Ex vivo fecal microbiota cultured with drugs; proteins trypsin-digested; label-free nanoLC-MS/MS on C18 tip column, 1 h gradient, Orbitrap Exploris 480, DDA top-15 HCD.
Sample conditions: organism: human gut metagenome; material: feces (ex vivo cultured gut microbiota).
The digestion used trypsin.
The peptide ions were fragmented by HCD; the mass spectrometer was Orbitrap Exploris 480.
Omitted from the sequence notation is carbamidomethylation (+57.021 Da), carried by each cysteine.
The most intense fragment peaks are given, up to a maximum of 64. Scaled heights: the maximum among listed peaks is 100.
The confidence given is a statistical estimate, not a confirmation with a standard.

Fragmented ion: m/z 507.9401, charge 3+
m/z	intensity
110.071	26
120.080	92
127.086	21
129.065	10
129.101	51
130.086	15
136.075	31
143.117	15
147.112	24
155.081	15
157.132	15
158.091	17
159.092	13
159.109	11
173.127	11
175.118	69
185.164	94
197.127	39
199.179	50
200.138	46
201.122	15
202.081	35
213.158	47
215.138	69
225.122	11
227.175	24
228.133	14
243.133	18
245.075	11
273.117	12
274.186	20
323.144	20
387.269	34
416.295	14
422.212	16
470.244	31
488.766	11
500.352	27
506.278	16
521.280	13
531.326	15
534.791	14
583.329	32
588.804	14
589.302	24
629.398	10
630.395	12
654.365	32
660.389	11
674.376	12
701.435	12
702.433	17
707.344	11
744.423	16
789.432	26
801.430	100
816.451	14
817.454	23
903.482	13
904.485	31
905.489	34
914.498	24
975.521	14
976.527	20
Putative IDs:
  NAHVVEGADELIVR | 0.99
Modified residues: none | Precursor error: +2.5 ppm | Share of listed intensity explained: 17% | Bond coverage: 10 of 13 | Observed mass: 1520.798 Da | Termini: one end was not made by the enzyme
Fragment matches: 110.071 (immonium H) | 158.091 (a2) | 175.118 (y1) | 274.186 (y2) | 323.144 (b3) | 387.269 (y3) | 422.212 (b4) | 500.352 (y4) | 521.280 (b5) | 629.398 (y5) | 707.344 (b7) | 744.423 (y6)